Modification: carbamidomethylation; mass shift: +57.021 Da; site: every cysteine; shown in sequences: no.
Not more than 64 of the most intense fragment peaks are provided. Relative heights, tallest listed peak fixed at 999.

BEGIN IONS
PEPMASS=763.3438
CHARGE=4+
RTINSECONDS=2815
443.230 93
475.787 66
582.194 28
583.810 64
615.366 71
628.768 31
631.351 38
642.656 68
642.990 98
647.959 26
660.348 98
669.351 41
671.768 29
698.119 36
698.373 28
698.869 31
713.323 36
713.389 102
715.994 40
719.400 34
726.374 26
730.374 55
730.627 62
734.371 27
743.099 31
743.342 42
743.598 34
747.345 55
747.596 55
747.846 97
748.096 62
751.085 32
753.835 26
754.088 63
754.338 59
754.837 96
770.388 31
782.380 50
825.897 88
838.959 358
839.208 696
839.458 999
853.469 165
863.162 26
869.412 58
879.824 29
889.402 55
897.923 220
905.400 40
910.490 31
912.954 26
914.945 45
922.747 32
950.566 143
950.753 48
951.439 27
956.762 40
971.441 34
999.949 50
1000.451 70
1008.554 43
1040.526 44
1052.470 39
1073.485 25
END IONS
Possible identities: {"LGKTNM(+15.99)DEFGM(+15.99)GSSTENSSFKPTRNPW": 0.90}
Modified residues: oxidation on M6 and oxidation on M11 | Molecular formula: C129H196N36O46S2 | Calculated monoisotopic mass: 3049.3546 Da | Bond coverage: 8 of 26 | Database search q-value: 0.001 | Protein: Glutamyl-tRNA(Gln) amidotransferase subunit A, chloroplastic/mitochondrial (GATA, A8IIN4) | Protein positions: 148-174 | Taxon: Chlamydomonas reinhardtii | Observed mass: 3049.346 Da | Order not shown by the fragments: L1-E8, T15-K21, P22-W27
Ions assigned: 770.39: y6; 782.38: y13(2+); 825.90: y14(2+); 869.41: y15(2+); 897.92: y16(2+); 971.44: y17(2+); 647.96: y17(3+); 999.95: y18(2+); 1073.49: y19(2+); 715.99: y19(3+); 905.40: b8; 1052.47: b9; 628.77: b11(2+); 889.40: y16-NH3(2+); 747.35: p-CH4SO(4+); 747.60: p-CH4SO(4+) M+1; 747.85: p-CH4SO(4+) M+2; 748.10: p-CH4SO(4+) M+3; 1000.45: y18(2+) M+1

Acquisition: The sample was prepared from Chlamydomonas reinhardtii. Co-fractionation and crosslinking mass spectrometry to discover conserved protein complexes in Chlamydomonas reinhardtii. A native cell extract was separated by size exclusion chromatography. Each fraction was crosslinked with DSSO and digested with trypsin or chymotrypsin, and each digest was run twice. Recorded for this sample: run type: fraction series; strain: UTEX 90; material: whole-cell native extract; treatment: DSSO crosslinking (0.5 mM, 1 hour); extract: size exclusion chromatography fraction of native extract; fraction: SEC fraction 19. Proteins were digested with chymotrypsin. MS2 spectra: CID, acquired on Orbitrap Fusion Lumos.